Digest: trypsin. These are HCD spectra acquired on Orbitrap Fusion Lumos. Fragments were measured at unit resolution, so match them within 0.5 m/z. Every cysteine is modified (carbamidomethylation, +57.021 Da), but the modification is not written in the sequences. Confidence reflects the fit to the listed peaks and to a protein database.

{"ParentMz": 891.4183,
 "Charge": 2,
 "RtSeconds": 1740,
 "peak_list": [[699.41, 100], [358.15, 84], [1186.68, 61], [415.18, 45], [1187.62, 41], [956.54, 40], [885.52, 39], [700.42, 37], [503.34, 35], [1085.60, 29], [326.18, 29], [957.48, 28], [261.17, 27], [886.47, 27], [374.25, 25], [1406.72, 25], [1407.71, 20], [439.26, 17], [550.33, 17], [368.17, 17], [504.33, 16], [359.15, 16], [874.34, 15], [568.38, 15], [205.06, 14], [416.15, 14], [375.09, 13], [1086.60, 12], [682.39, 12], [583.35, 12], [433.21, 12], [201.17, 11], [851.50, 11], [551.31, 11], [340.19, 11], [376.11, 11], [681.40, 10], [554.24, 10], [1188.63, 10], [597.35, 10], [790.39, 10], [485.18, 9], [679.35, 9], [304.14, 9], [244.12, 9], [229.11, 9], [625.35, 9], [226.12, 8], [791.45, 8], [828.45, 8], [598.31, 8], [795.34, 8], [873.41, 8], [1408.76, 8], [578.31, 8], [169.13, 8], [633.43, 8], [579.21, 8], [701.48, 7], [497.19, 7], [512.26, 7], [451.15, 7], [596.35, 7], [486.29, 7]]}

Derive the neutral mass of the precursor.
1780.822 Da; that is (m/z − 1.00728) times 2.

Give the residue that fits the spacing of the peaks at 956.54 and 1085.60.
The distance between the peaks is 129.06, which fits the residue mass of glutamate (E), 129.04.

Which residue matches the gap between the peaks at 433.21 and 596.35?
The interval measures 163.14 and matches tyrosine (Y), residue mass 163.06.

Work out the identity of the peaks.
261.17 y2; 374.25 y3; 503.34 y4; 699.41 y6; 828.45 y7; 885.52 y8; 956.54 y9; 1085.60 y10; 1186.68 y11; 1406.72 y13; 229.11 b2; 433.21 b4; 596.35 b5; 244.12 y2-NH3; 681.40 y6-H2O; 682.39 y6-NH3; 358.15 b3-H2O; 415.18 b4-H2O; 578.31 b5-H2O; 679.35 b6-H2O; 201.17 a2; 359.15 b3-H2O isotope; 416.15 b4-H2O isotope; 700.42 y6 isotope; 886.47 y8 isotope; 957.48 y9 isotope; 1086.60 y10 isotope; 1187.62 y11 isotope; 1407.71 y13 isotope

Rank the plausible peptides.
EVM[Oxidation]GYTEAGEPVEINK (confidence 0.99)

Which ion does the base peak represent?
m/z 699.41 corresponds to y6, i.e. the last 6 residues (PVEINK), charge 1+.

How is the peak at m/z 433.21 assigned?
Ion: b4. m/z: 433.21. Corresponds to the first 4 residues (EVMG), charge 1+.

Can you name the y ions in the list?
y2, y3, y4, y6, y7, y8, y9, y10, y11 and y13.

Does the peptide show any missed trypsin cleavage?
No, none.